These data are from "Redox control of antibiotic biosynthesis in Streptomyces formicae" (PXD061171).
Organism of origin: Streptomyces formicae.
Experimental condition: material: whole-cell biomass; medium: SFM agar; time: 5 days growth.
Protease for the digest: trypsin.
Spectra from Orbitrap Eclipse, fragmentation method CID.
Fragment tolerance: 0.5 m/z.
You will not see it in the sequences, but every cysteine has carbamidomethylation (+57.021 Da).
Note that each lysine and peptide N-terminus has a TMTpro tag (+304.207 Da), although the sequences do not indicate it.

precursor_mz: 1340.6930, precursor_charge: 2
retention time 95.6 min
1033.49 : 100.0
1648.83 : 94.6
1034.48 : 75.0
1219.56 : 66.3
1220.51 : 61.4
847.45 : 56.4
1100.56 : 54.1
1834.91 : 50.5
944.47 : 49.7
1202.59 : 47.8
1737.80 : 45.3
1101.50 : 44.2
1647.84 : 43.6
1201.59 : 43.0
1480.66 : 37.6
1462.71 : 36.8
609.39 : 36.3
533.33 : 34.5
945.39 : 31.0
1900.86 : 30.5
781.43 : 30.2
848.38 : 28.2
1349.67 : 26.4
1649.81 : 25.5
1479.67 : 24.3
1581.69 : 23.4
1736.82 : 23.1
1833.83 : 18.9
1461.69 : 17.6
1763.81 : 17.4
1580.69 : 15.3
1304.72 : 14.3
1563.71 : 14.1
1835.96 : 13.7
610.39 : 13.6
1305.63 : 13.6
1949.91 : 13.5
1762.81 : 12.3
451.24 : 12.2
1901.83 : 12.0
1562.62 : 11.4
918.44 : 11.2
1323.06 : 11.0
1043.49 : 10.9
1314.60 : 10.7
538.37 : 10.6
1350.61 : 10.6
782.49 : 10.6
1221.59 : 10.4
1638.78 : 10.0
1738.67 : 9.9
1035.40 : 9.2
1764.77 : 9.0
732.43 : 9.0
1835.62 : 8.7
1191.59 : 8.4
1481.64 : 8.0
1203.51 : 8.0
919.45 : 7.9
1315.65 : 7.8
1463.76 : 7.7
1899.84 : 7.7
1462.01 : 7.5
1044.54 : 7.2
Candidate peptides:
1) IDQADADWIFTGVYGDASK [99%]
Mods: only the fixed ones
Molecular formula: C109[13C]14H184N24[15N]4O38
Error: +1.4 ppm
Intensity explained: 67%
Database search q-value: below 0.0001
Protein: Iron(III) dicitrate transport system, periplasmic iron-binding protein FecB (KY5_2361c, A0A291Q6N9)
Taxon: Streptomyces formicae
Fragment assignments: 1033.49 b7, 1034.48 b7 isotope, 1219.56 b8, 1220.51 b8 isotope, 847.45 b5, 1100.56 y8, 944.47 y6, 1202.59 b8-NH3, 1101.50 y8 isotope, 1647.84 y12, 1201.59 y9, 1462.71 b10-NH3, 609.39 y3, 533.33 b2, 945.39 y6 isotope, 781.43 y5, 848.38 b5 isotope, 1479.67 b10, 1736.82 b13, 1833.83 y14, 1461.69 y11 or b10-H2O, 1580.69 b11, 1563.71 b11-NH3, 610.39 y3 isotope, 1762.81 y13, 451.24 y1, 918.44 b6, 1043.49 y7, 1314.60 b9-H2O, 538.37 y2, 782.49 y5 isotope, 732.43 b4, 1191.59 a8, 1203.51 b8-NH3 isotope, 919.45 b6 isotope, 1463.76 b10-NH3 isotope, 1899.84 b14, 1044.54 y7 isotope